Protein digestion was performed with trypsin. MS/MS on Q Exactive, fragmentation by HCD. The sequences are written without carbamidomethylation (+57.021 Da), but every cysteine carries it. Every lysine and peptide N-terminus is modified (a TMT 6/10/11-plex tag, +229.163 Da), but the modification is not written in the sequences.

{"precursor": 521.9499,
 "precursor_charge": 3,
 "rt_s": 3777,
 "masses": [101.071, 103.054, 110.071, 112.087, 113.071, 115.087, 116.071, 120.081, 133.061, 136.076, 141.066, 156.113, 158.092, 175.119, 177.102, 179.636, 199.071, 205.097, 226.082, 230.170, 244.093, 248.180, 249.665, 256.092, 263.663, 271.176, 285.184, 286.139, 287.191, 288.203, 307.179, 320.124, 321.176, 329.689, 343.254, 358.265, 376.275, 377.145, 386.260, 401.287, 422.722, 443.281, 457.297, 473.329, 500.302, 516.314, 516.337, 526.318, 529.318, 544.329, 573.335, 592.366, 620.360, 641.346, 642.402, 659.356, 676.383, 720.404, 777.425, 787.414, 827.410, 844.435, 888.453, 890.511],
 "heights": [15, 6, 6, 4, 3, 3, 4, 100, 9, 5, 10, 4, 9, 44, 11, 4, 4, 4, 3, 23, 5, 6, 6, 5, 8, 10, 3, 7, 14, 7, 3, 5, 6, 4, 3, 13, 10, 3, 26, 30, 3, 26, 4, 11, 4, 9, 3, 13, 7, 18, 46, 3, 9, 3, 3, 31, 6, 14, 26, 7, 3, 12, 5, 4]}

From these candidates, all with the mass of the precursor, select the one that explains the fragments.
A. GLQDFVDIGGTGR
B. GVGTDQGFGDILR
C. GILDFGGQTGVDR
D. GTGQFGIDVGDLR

Candidate B, GVGTDQGFGDILR.

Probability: 99%
Identified fragments: immonium Q at 101.071 | immonium R-NH3 at 112.087 | immonium F at 120.081 | y1-NH3 at 158.092 | y1 at 175.119 | internal-GF-CO at 177.102 | internal-GF at 205.097 | cleaved tag at 230.170 | internal-DQ at 244.093 | y2-NH3 at 271.176 | internal-GDI at 286.139 | b1 at 287.191 | y2 at 288.203 | internal-FGD at 320.124 | a2 at 358.265 | internal-GFGD at 377.145 | b2 at 386.260 | y3 at 401.287 | b3 at 443.281 | y4 at 516.314 | a4 at 516.337 | b4-H2O at 526.318 | b4 at 544.329 | y5 at 573.335 | b5-H2O at 641.346 | b5 at 659.356 | y6 at 720.404 | y7 at 777.425 | b6 at 787.414 | b7-NH3 at 827.410 | b7 at 844.435 | y8-NH3 at 888.453